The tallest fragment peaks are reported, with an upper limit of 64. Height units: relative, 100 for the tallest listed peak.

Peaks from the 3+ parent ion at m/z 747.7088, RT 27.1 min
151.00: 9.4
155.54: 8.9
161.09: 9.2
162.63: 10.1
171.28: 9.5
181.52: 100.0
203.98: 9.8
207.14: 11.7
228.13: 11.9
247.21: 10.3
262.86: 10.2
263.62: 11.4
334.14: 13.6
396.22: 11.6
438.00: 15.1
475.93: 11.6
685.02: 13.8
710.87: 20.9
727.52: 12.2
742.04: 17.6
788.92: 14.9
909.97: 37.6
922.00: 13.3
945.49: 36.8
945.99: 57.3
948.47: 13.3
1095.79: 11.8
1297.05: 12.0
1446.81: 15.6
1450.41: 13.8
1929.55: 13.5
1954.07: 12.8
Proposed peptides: {"TSYAGNARPPSAGPGGGGGGILGNR": 0.60, "none of these": 0.40}
Observed mass: 2240.105 Da
Labelled peaks: 161.09 a2, 334.14 b3-H2O, 685.02 y23+++, 710.87 y17++, 742.04 p-NH3+++, 788.92 y18++, 909.97 y21++, 945.49 y22++, 945.99 y22++ 13C, 948.47 b22++

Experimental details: Derived from Chlamydomonas reinhardtii. Experimental condition: strain: CC-4422 (dhc1b-3, mt+); genotype: dhc1b-3 temperature-sensitive dynein-2 heavy chain mutant; material: cilia; treatment: 34 °C for 10 hours, in situ DSSO cross-linking; medium: Tris-acetate-phosphate (TAP); extract: DSSO cross-linked peptides, size exclusion chromatography fraction; fraction: SEC C4. Proteins were subjected to digestion with trypsin. Recorded on Orbitrap Eclipse.